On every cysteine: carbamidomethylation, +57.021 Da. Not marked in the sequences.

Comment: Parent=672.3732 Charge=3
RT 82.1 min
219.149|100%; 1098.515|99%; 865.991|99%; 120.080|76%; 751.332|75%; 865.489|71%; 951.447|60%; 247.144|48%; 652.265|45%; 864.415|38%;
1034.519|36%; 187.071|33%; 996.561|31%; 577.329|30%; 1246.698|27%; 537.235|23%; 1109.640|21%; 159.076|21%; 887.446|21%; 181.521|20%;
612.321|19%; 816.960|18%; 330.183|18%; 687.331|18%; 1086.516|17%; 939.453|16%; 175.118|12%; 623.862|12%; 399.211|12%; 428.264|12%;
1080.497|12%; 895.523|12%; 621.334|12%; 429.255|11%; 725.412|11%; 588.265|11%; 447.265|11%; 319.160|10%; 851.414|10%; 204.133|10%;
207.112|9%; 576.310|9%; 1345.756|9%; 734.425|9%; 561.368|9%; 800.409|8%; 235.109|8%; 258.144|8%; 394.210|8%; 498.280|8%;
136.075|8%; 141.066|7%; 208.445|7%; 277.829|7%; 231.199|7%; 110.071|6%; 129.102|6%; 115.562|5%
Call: GEVPSSLVHLTGLLNVSHR (high)
Mods: none
Calculated monoisotopic mass: 2014.0960 Da
Matched intensity: 34%
Protein: SPOC domain-containing protein (TGME49_224720, S8G5M4)
Location: 470-488
Taxon: Toxoplasma gondii
Neutral mass: 2014.098 Da
Order taken from the database: G1-E2, S5-L7, G12-L13, S17-H18
Annotation:
  110.071 H immonium
  159.076 a2
  175.118 y1
  187.071 b2
  258.144 a3
  399.211 y3
  498.280 y4
  577.329 y16+++
  612.321 y5
  621.334 int. PSSLVH
  623.862 y11++
  725.412 y6
  816.960 y15++
  865.489 y16++
  865.991 y16++ isotope
  895.523 y8
  996.561 y9
  1109.640 y10
  1246.698 y11
  1345.756 y12

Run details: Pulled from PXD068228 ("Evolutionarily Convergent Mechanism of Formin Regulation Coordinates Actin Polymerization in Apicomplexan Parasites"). The sample was obtained from Toxoplasma gondii ME49. Protease used: trypsin. Instrument = Orbitrap Eclipse.